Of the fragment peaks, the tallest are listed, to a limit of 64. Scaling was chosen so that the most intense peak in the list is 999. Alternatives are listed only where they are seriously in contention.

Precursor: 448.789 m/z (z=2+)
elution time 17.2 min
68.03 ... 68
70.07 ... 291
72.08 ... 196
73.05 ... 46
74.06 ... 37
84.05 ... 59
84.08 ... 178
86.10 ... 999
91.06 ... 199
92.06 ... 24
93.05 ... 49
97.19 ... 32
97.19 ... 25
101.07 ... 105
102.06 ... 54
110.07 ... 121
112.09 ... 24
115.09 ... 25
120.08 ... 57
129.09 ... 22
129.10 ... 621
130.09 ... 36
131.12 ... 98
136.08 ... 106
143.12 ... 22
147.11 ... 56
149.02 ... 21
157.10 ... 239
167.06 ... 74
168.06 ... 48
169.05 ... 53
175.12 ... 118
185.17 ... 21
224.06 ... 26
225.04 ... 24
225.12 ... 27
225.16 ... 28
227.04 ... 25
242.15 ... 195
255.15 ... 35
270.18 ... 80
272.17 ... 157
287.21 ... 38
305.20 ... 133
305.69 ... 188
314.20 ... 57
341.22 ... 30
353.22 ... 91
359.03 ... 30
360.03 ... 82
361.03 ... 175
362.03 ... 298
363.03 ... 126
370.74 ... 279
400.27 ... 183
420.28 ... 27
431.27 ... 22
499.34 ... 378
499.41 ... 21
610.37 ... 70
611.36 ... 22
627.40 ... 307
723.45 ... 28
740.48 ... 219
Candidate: GVLQVKPR
Conf.: firm
Next best: none
PTMs: none
Molecular formula: C40H73N13O10
Theoretical neutral mass: 895.5603 Da
Protein: Glutamate dehydrogenase (L7WUX4)
Residues: 57-64
Observed mass: 895.563 Da
Order not shown by the fragments: none
Peak annotations:
68.03 ... 68 n/a
70.07 ... 291 imm. P
72.08 ... 196 imm. V
73.05 ... 46 n/a
74.06 ... 37 n/a
84.05 ... 59 imm. Q-NH3
84.08 ... 178 imm. K-NH3
86.10 ... 999 imm. L/I
91.06 ... 199 n/a
92.06 ... 24 n/a
93.05 ... 49 n/a
97.19 ... 32 n/a
97.19 ... 25 n/a
101.07 ... 105 imm. Q
102.06 ... 54 n/a
110.07 ... 121 n/a
112.09 ... 24 imm. R-NH3
115.09 ... 25 n/a
120.08 ... 57 n/a
129.09 ... 22 n/a
129.10 ... 621 a2
130.09 ... 36 n/a
131.12 ... 98 n/a
136.08 ... 106 n/a
143.12 ... 22 n/a
147.11 ... 56 n/a
149.02 ... 21 n/a
157.10 ... 239 b2
167.06 ... 74 n/a
168.06 ... 48 n/a
169.05 ... 53 n/a
175.12 ... 118 y1
185.17 ... 21 n/a
224.06 ... 26 n/a
225.04 ... 24 n/a
225.12 ... 27 n/a
225.16 ... 28 n/a
227.04 ... 25 n/a
242.15 ... 195 int LQ
255.15 ... 35 y2-NH3
270.18 ... 80 b3
272.17 ... 157 y2
287.21 ... 38 n/a
305.20 ... 133 n/a
305.69 ... 188 y5-NH3²⁺
314.20 ... 57 y5²⁺
341.22 ... 30 int VLQ
353.22 ... 91 n/a
359.03 ... 30 n/a
360.03 ... 82 n/a
361.03 ... 175 n/a
362.03 ... 298 n/a
363.03 ... 126 n/a
370.74 ... 279 y6²⁺
400.27 ... 183 y3
420.28 ... 27 y7²⁺
431.27 ... 22 n/a
499.34 ... 378 y4
499.41 ... 21 n/a
610.37 ... 70 y5-NH3
611.36 ... 22 n/a
627.40 ... 307 y5
723.45 ... 28 y6-NH3
740.48 ... 219 y6

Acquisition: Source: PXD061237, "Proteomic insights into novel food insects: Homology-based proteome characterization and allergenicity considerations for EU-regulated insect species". Experimental condition: material: dried whole insect powder. Digestion of the proteins employed trypsin. The spectra were recorded on Q Exactive HF.